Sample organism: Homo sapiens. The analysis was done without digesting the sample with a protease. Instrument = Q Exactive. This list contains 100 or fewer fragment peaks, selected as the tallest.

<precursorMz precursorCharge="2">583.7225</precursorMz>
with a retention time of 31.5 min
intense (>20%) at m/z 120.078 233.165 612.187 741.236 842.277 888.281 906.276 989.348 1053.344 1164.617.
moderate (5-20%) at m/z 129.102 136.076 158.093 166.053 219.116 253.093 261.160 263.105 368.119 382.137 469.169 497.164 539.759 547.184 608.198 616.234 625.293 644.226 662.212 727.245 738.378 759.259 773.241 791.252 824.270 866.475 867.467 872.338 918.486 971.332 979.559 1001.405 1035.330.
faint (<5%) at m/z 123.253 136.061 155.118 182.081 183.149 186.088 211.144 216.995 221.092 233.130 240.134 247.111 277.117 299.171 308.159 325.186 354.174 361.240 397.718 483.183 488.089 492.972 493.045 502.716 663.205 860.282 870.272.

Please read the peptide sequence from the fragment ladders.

Neutral precursor mass: 1165.430 Da, from m/z 583.7225 at charge 2+.

Stepping through the y ions from the C-terminus, beginning from water plus a proton (19.018):
y1 166.053: +147.035 = M(+15.99)
y 547.184: +381.131 = a gap that this step does not resolve
y 662.212: +115.028 = D
y 791.252: +129.040 = E
y 906.276: +115.024 = D
y 1053.344: +147.068 = F
Gap between the last y ion and the whole peptide (MH+): 113.09 = L/I

b series read N-terminus first; origin at a proton (1.007):
b2 261.160: +260.153 = a gap, perhaps F + L/I
b 872.338: +611.178 = a gap that this step does not resolve
Going from the last b ion to the whole peptide (MH+ minus water): 276.09 = a gap, perhaps E + M(+15.99)

Joining the ladders at b 872.338 and y 547.184: 252.08 = a gap, perhaps D + H
Joining the ladders at b 872.338 and y 166.053: 129.05 = E

So far the sequence reads LFDED[252.08]EM[Oxidation], with masses in place of the unread parts. Leu and Ile weigh the same, so both are written L.

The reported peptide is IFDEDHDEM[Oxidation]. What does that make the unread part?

- HD: calculated 252.086, observed 252.08
The peptide's calculated mass is 1165.423 Da.

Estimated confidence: 0.99
Fragment matches: y1 at 166.05, a2 at 233.17, internal DH at 253.09, b2 at 261.16, internal FD at 263.11, internal DHD at 368.12, internal EDH at 382.14, y4-CH4SO at 483.18, internal DEDH at 497.16, y4 at 547.18, y5 at 662.21, y6-H2O at 773.24, y6 at 791.25, y7-CH4SO at 842.28, b7 at 872.34, y7 at 906.28, y8-CH4SO at 989.35, y8-H2O at 1035.33, y8 at 1053.34